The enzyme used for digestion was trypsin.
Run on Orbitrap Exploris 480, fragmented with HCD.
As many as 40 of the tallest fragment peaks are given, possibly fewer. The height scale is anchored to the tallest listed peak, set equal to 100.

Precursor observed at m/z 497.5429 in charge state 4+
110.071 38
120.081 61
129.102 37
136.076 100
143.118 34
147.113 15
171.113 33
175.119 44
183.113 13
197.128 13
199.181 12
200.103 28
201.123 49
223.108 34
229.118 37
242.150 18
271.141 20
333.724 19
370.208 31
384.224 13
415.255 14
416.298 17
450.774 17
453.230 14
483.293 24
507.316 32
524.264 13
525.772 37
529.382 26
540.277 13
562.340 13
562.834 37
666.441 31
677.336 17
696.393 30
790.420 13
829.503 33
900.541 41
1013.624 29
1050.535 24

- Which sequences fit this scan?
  {"VAAQILSYQLAYHLLKR": 0.99}

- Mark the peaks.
  m/z 175.119: y1 +R
m/z 416.298: y3 +LK
m/z 529.382: y4 +L
m/z 666.441: y5 +H
m/z 333.724: y5^2+
m/z 829.503: y6 +Y
m/z 415.255: y6^2+
m/z 900.541: y7 +A
m/z 450.774: y7^2+
m/z 1013.624: y8 +L
m/z 507.316: y8^2+
m/z 696.393: y11^2+ +SYQ
m/z 171.113: b2 +VA
m/z 242.150: b3 +A
m/z 370.208: b4 +Q
m/z 483.293: b5 +I
m/z 562.834: y9-NH3^2+
m/z 143.118: a2
m/z 183.113: int(LS-H2O)
m/z 200.103: int(AQ)
m/z 201.123: int(LS)
m/z 271.141: int(AAQ)
m/z 384.224: int(AAQI)
m/z 110.071: imm(H)
m/z 136.076: imm(Y)

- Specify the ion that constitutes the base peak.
  mz=136.076; ion=imm(Y); description=the immonium ion of tyrosine

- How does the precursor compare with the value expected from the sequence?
  Referenced to the computed m/z of 497.5426, the error is +0.5 ppm.

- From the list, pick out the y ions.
  y1, y3, y4, y5, y6, y7, y8 and y11.

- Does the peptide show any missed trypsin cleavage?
  1 in total, after K16.